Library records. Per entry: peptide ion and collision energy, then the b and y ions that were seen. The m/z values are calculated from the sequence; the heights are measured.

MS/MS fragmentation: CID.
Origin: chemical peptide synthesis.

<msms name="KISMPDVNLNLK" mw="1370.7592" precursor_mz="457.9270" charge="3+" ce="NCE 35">
<mz>187.624 301.187 336.673 350.721 374.240 386.207 443.229 487.324 601.367 672.339 700.435</mz>
<RelativeIntensity>11 11 11 33 22 44 22 44 100 56 11</RelativeIntensity>
<annotation>"y3++" "y5++" "b6++" "y6++" "y3+" "b7++" "b8++" "y4+" "y5+" "b6+" "y6+"</annotation>
</msms>

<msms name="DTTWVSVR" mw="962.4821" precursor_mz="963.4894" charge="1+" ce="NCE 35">
<mz>460.288 504.209 603.277 646.367 747.415 848.462</mz>
<RelativeIntensity>2 1 3 3 2 100</RelativeIntensity>
<annotation>"y4+" "b4+" "b5+" "y5+" "y6+" "y7+"</annotation>
</msms>

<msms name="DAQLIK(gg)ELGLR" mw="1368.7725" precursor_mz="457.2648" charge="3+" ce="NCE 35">
<mz>173.116 175.119 187.071 229.658 288.203 294.179 315.130 345.224 392.222 415.248 428.214 471.790 513.285 528.332 541.298 541.796 587.351 592.362 598.338 783.436 912.479</mz>
<RelativeIntensity>9 7 8 5 8 2 15 100 23 73 36 54 36 64 46 17 31 42 7 5 7</RelativeIntensity>
<annotation>"y3++" "y1+" "b2+" "y4++" "y2+" "y5++" "b3+" "y3+" "b6++" "y6++" "b4+" "y7++" "b8++" "y8++" "b5+" "b9++" "y5+" "y9++" "b10++" "b6+" "b7+"</annotation>
</msms>

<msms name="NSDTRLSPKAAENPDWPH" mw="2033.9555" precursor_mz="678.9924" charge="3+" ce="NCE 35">
<mz>253.130 326.148 418.157 439.209 500.265 518.728 535.783 554.236 571.302 574.258 631.302 635.823 651.289 687.342 692.844 741.371 765.331 774.374 798.884 809.410 859.934 871.427 891.924 894.374 917.448 940.450 965.411 999.522 1036.448 1070.559</mz>
<RelativeIntensity>17 2 1 13 3 4 15 3 6 42 10 17 32 6 11 3 16 39 100 2 5 2 65 8 4 15 10 5 9 2</RelativeIntensity>
<annotation>"y2+" "y5++" "b4+" "y3+" "b9++" "y9++" "b10++" "y4+" "b11++" "b5+" "y11++" "b12++" "y5+" "b6+" "b13++" "b14++" "y6+" "b7+" "b15++" "y14++" "y15++" "b8+" "b16++" "y7+" "y16++" "b17++" "y8+" "b9+" "y9+" "b10+"</annotation>
</msms>

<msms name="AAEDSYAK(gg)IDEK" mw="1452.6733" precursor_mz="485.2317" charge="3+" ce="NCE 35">
<mz>143.081 147.113 252.637 272.124 276.155 373.706 387.151 391.182 409.224 474.183 475.714 504.266 532.256 534.272 589.770 591.786 637.246 654.291 656.307 691.825 708.284 746.404 817.441 950.421</mz>
<RelativeIntensity>6 2 1 3 8 9 3 13 9 27 6 15 4 9 10 41 3 3 100 33 3 4 3 2</RelativeIntensity>
<annotation>"b2+" "y1+" "y4++" "b3+" "y2+" "y5++" "b4+" "y3+" "y6++" "b5+" "b8++" "y4+" "b9++" "y8++" "b10++" "y9++" "b6+" "b11++" "y10++" "y11++" "b7+" "y5+" "y6+" "b8+"</annotation>
</msms>

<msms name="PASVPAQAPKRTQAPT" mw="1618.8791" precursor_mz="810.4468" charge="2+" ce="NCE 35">
<mz>256.129 355.198 549.307 584.825 602.844 633.352 651.346 666.873 673.363 682.886 702.391 722.383 726.402 750.918 761.920 801.458 898.510 947.531 969.548 1097.606 1103.632 1168.643 1204.680 1265.696 1332.738 1403.775</mz>
<RelativeIntensity>4 7 1 2 5 100 2 12 9 13 55 7 20 9 8 12 44 2 19 4 4 5 3 83 3 8</RelativeIntensity>
<annotation>"b3+" "b4+" "y10++" "y11++" "b12++" "y12++" "b7+" "b13++" "y6+" "y13++" "b14++" "b8+" "y14++" "b15++" "y15++" "y7+" "y8+" "b10+" "y9+" "y10+" "b11+" "y11+" "b12+" "y12+" "b13+" "b14+"</annotation>
</msms>

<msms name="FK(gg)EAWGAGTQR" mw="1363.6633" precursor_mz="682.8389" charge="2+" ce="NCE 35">
<mz>303.178 390.214 404.225 417.201 452.719 461.247 519.256 532.284 589.305 590.293 595.783 609.305 775.385 776.373 833.394 846.422 904.431 961.453 975.464 1062.500 1190.559</mz>
<RelativeIntensity>4 31 6 1 5 41 36 17 100 60 2 11 58 73 8 54 24 4 99 4 5</RelativeIntensity>
<annotation>"y2+" "b2+" "y3+" "b6++" "b7++" "y4+" "b3+" "y5+" "y6+" "b4+" "b10++" "y10++" "y7+" "b5+" "b6+" "y8+" "b7+" "b8+" "y9+" "b9+" "b10+"</annotation>
</msms>

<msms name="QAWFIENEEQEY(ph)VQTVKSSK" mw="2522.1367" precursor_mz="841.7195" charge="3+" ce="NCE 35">
<mz>321.177 325.198 386.182 389.227 438.761 449.272 533.251 548.340 560.276 624.797 646.335 649.388 688.826 753.348 775.377 777.446 817.869 874.891 876.515 939.412 995.954 1018.463 1069.488 1101.991 1119.545 1145.507 1162.528 1189.023 1198.046 1248.587</mz>
<RelativeIntensity>7 1 8 2 3 16 3 6 7 4 3 13 1 4 43 13 7 69 19 100 49 2 82 2 4 1 34 2 2 2</RelativeIntensity>
<annotation>"y3+" "y6++" "b3+" "y7++" "y8++" "y4+" "b4+" "y5+" "y9++" "y10++" "b5+" "y6+" "y11++" "y12++" "b6+" "y7+" "y13++" "y14++" "y8+" "y15++" "y16++" "b8+" "y17++" "b17++" "y9+" "b18++" "y18++" "b19++" "y19++" "y10+"</annotation>
</msms>

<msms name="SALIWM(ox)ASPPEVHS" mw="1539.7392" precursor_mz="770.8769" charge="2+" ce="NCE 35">
<mz>272.160 385.245 568.273 571.324 578.758 635.300 665.325 691.842 718.359 727.361 752.357 789.396 823.394 876.428 970.430 973.481 1156.509</mz>
<RelativeIntensity>2 2 3 2 2 3 100 2 8 1 22 3 6 17 5 1 9</RelativeIntensity>
<annotation>"b3+" "b4+" "y5+" "b5+" "y10++" "y11++" "y6+" "y12++" "b6+" "y13++" "y7+" "b7+" "y8+" "b8+" "y9+" "b9+" "y10+"</annotation>
</msms>

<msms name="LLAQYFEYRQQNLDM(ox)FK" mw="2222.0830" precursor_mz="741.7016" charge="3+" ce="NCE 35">
<mz>227.175 298.213 426.271 441.217 556.244 589.334 592.809 598.298 656.838 669.328 679.830 720.867 777.889 783.371 817.885 865.445 891.944 899.417 963.446 965.462 998.965 1039.488 1055.507</mz>
<RelativeIntensity>4 2 2 2 1 3 2 5 1 1 10 4 1 2 28 1 1 40 23 1 100 2 7</RelativeIntensity>
<annotation>"b2+" "b3+" "b4+" "y3+" "y4+" "b5+" "b9++" "y9++" "b10++" "y5+" "y10++" "b11++" "b12++" "y6+" "y12++" "b7+" "b14++" "y13++" "y14++" "b15++" "y15++" "y8+" "y16++"</annotation>
</msms>

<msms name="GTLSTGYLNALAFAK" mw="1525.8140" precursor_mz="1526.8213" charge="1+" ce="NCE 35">
<mz>436.255 549.340 620.377 680.325 734.420 793.409 847.504 907.452 978.489 1010.567 1067.588 1091.573 1162.610 1168.636 1255.668 1309.679 1368.752 1380.716 1469.800</mz>
<RelativeIntensity>8 30 56 4 93 7 47 18 43 21 67 48 44 55 100 40 44 42 6</RelativeIntensity>
<annotation>"y4+" "y5+" "y6+" "b7+" "y7+" "b8+" "y8+" "b9+" "b10+" "y9+" "y10+" "b11+" "b12+" "y11+" "y12+" "b13+" "y13+" "b14+" "y14+"</annotation>
</msms>

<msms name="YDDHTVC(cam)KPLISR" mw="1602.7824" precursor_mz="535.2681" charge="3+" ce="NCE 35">
<mz>175.119 262.151 279.098 293.190 357.237 375.235 394.124 437.252 446.169 486.787 488.319 510.216 558.743 585.372 605.840 615.285 632.231 663.353 671.827 713.467 715.343 720.867 731.299 873.497 891.330 1019.425</mz>
<RelativeIntensity>1 2 4 31 5 16 4 16 1 7 15 9 4 100 18 5 5 26 2 12 1 26 13 8 29 10</RelativeIntensity>
<annotation>"y1+" "y2+" "b2+" "y5++" "y6++" "y3+" "b3+" "y7++" "b7++" "y8++" "y4+" "b8++" "b9++" "y5+" "y10++" "b10++" "b5+" "y11++" "b11++" "y6+" "b12++" "y12++" "b6+" "y7+" "b7+" "b8+"</annotation>
</msms>

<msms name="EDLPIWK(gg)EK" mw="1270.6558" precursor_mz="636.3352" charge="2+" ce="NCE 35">
<mz>245.077 276.155 358.161 409.232 455.214 457.758 514.300 518.293 563.282 568.298 571.814 704.373 754.377 817.457 914.509 996.515 1027.594 1125.557</mz>
<RelativeIntensity>13 6 10 3 3 100 57 30 1 7 5 67 4 13 100 4 6 4</RelativeIntensity>
<annotation>"b2+" "y2+" "b3+" "y5++" "b4+" "y6++" "y7++" "y3+" "b8++" "b5+" "y8++" "y4+" "b6+" "y5+" "y6+" "b7+" "y7+" "b8+"</annotation>
</msms>